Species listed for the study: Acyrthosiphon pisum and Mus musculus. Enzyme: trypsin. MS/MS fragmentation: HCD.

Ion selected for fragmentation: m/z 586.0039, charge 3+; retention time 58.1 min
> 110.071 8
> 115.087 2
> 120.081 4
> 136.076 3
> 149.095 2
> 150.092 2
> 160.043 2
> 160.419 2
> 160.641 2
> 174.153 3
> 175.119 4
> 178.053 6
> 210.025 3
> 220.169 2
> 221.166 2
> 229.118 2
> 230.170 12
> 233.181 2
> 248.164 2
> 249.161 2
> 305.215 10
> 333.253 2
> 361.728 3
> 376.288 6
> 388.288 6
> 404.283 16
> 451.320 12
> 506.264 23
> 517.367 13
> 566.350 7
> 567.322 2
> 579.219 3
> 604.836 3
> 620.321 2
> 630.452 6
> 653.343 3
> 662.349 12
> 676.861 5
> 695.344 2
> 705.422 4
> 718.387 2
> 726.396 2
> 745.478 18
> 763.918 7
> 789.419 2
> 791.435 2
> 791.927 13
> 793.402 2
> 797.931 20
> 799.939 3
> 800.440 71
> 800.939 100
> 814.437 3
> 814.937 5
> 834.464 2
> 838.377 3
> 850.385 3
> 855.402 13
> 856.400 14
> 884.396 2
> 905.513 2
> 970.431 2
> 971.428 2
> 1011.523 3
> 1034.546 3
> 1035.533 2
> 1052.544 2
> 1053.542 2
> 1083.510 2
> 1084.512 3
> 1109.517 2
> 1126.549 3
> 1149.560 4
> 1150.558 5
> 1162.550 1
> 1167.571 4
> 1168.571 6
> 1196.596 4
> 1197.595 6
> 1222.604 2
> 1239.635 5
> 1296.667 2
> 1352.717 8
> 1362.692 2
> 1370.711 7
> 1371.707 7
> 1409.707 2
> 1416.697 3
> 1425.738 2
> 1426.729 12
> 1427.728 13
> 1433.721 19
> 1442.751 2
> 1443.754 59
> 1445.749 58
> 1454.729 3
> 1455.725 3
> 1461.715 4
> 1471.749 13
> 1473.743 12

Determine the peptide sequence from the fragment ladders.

Precursor at m/z 586.0039 and 3+, hence neutral mass 1754.990 Da.

With water plus a proton (19.018) as the starting point, the y ladder from the C-terminus reads:
y1 451.320: +432.302 = K(+304.21)
y2 566.350: +115.030 = D
y? 1011.523: +445.173 = a stretch of undetermined residues
y? 1126.549: +115.026 = D
y? 1239.635: +113.086 = L/I
y? 1352.717: +113.082 = L/I
Difference between MH+ and the last y ion: 403.28 = V with the terminal +304.21

b series (read from the N-terminus; start 1.007, a proton):
b1 404.283: +403.276 = V with the terminal +304.21
b2 517.367: +113.084 = L/I
b3 630.452: +113.085 = L/I
b4 745.478: +115.026 = D
b5 905.513: +160.035 = C(+57.02)
b6 1034.546: +129.033 = E
Delta mass, final b ion to full peptide (MH+ minus water): 703.44 = a stretch of undetermined residues

b 1034.546 plus y 566.350 differs from the neutral mass plus two protons by 156.11 = R

The peptide comes out as (tmtpro)-VILDC(cam)ERDK(tmtpro), calculated mass 1754.985 Da. The steps do not tell L from I, so the letters chosen there are not shown by the ladders.

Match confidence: 99%
Assignments: whole tag (305.215), y3++ (361.728), a1 (376.288), b1 (404.283), y1 (451.320), y5++ (506.264), b2 (517.367), y2 (566.350), y7++ (620.321), b3 (630.452), b8++ (653.343), y8++ (676.861), y3-NH3 (705.422), b4 (745.478), y4-NH3 (834.464), b5 (905.513), y5 (1011.523), b6 (1034.546), y6-NH3 (1109.517), y6 (1126.549), y7-NH3 (1222.604), y7 (1239.635), y8 (1352.717)